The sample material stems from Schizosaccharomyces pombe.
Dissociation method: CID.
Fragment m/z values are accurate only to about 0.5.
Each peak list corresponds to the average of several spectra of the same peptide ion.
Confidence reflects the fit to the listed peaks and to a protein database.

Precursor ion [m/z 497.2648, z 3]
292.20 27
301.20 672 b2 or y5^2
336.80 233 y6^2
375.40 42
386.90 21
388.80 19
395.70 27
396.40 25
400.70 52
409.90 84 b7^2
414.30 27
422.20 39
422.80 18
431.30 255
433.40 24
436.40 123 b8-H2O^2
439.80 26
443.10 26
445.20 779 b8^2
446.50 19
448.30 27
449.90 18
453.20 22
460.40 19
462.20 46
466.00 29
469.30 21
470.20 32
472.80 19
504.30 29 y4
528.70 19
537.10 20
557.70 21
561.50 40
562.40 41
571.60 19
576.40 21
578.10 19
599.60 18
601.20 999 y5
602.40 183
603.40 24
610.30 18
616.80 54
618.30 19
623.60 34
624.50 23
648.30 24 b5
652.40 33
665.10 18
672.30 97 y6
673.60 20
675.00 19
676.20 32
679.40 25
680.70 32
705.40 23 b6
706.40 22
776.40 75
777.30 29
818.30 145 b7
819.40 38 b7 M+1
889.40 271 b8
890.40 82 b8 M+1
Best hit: YHFTVGIAPESLR
Assignment confidence: 99%
Runners-up: none in contention
Monoisotopic mass: 1488.7725 Da | Bond coverage: 5 of 12 | Source protein: Riboflavin synthase (rib5, Q9Y7P0) | Residues: 57-69 | Order taken from the database: Y1-V5, E10-R13